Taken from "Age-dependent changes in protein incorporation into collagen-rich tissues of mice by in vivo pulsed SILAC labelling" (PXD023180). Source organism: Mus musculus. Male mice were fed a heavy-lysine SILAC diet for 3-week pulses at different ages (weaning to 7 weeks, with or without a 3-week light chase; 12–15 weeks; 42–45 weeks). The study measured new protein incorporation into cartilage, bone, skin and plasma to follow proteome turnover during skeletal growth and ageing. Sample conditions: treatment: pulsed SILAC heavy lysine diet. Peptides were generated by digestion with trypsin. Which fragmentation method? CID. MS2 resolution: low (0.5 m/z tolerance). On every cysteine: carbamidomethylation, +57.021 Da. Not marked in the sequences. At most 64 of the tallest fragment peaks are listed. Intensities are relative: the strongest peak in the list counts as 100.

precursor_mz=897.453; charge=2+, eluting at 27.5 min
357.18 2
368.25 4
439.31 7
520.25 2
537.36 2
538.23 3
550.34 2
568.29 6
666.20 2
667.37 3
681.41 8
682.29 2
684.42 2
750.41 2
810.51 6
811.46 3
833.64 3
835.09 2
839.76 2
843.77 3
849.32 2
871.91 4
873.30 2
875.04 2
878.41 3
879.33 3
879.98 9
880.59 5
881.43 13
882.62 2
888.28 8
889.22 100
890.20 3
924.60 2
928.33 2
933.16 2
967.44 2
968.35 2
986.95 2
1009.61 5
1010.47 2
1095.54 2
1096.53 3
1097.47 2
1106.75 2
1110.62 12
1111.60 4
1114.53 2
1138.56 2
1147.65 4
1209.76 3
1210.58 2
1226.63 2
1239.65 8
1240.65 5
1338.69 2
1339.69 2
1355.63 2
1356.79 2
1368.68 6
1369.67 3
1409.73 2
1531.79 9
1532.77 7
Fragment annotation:
- y3, 368.25
- y4, 439.31
- b4-NH3, 538.23
- y5, 568.29
- b5-NH3, 667.37
- y6, 681.41
- y6 13C, 682.29
- y7, 810.51
- y7 13C, 811.46
- y14++, 833.64
- y8, 881.43
- y8 13C, 882.62
- prec-H2O++, 888.28
- b8-NH3, 967.44
- y9, 1009.61
- y9 13C, 1010.47
- b9-H2O, 1095.54
- b9-NH3, 1096.53
- b9-NH3 13C, 1097.47
- y10, 1110.62
- y10 13C, 1111.60
- b10, 1226.63
- y11, 1239.65
- y11 13C, 1240.65
- b11-NH3, 1338.69
- b11-NH3 13C, 1339.69
- b11, 1355.63
- b11 13C, 1356.79
- y12, 1368.68
- y12 13C, 1369.67
- b12-NH3, 1409.73
- y13, 1531.79
- y13 13C, 1532.77
Ranked matches: {"QK[+6.0201]YEETQAELEASQK[+6.0201]": "99%"}
Mods: a heavy SILAC label on K2 and a heavy SILAC label on K15; Chemical formula: C63[13C]12H120N20O30; Share of listed intensity explained: 46%; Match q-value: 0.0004; From protein: Myosin-4 (Myh4, Q5SX39); Protein positions: 1462-1476; Neutral mass: 1792.891 Da